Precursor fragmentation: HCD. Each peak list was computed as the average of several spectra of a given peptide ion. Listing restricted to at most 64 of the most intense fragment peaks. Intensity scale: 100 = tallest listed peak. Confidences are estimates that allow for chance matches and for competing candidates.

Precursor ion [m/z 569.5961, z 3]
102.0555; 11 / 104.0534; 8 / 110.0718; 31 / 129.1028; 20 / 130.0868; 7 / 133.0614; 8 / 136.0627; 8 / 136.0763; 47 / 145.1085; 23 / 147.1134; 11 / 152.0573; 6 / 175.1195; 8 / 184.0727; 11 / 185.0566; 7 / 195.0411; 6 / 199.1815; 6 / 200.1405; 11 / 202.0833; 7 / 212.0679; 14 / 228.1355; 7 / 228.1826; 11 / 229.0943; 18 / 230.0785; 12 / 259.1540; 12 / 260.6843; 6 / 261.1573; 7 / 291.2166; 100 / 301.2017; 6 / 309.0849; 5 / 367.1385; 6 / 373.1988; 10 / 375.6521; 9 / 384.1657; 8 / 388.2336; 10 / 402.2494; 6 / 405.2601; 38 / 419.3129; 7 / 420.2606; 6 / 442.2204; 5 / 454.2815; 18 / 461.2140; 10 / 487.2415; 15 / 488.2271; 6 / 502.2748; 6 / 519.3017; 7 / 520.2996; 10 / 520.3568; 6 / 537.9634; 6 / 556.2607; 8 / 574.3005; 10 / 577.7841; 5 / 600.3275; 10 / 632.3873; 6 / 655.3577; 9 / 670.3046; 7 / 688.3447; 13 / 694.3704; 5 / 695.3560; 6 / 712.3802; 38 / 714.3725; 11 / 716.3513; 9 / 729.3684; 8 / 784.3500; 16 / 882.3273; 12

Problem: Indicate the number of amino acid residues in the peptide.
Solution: Length: 12 residues.

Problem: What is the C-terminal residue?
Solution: Lysine [K].

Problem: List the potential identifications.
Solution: [iTRAQ4plex]-NNS[Phospho]NNNIGSNYK[iTRAQ4plex]
Match confidence: 99%

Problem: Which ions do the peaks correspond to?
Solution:
* 136.0763 = Y immonium
* 145.1085 = whole tag
* 259.1540 = b(1)
* 291.2166 = y(1)
* 373.1988 = b(2)
* 442.2204 = b(3)-H3PO4
* 454.2815 = y(2)
* 556.2607 = b(4)-H3PO4
* 655.3577 = y(4)
* 670.3046 = b(5)-H3PO4
* 694.3704 = y(5)-H2O
* 695.3560 = y(5)-NH3
* 712.3802 = y(5)
* 784.3500 = b(6)-H3PO4
* 882.3273 = b(6)

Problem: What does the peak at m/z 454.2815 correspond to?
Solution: m/z: 454.2815 | Ion: y(2) | Description: the last 2 residues (YK), charge 1+

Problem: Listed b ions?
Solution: b1, b2 and b6.